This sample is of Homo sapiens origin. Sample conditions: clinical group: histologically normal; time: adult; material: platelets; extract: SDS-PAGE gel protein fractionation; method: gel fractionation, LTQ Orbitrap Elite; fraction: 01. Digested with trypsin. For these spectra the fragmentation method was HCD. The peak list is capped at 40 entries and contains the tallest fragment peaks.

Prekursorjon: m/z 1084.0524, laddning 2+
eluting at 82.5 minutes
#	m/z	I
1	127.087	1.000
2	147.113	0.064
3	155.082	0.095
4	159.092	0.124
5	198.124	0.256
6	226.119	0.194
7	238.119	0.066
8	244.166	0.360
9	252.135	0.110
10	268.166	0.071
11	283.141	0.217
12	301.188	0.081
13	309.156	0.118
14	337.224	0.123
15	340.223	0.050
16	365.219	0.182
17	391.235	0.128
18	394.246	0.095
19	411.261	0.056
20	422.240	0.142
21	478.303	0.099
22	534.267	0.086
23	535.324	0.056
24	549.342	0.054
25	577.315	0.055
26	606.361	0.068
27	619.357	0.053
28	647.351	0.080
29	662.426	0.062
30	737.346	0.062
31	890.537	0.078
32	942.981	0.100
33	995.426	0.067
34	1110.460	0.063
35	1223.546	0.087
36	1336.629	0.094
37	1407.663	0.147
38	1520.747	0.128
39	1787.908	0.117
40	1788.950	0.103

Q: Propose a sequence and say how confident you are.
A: PANPPGLLALLDEEC[Carbamidomethyl]WFPK
Match probability: 99%
Lower-ranked matches: none

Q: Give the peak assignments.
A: 244.166 -> y(2); 283.141 -> b(3); 365.219 -> internal PPGL; 1407.663 -> y(11); 1520.747 -> y(12); 391.235 -> y(3); 159.092 -> Imm-W; 309.156 -> internal NPP; 1787.908 -> y(15); 252.135 -> internal PPG; 942.981 -> y(16)²⁺; 478.303 -> internal PPGLL; 1336.629 -> y(10); 1223.546 -> y(9); 534.267 -> b(6); 647.351 -> b(7); 268.166 -> internal PGL; 995.426 -> y(7); 147.113 -> y(1); 1110.460 -> y(8); 737.346 -> y(5); 577.315 -> y(4); 549.342 -> internal PPGLLA; 619.357 -> a(7)

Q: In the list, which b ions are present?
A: b3, b6 and b7.

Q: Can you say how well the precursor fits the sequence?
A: That is an error of +3.8 ppm, since the calculated m/z is 1084.0483.

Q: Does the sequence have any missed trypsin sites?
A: Missed cleavages: none.

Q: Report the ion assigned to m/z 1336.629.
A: Assignment for m/z 1336.629: y(10), i.e. the last 10 residues (LLDEECWFPK), charge 1+.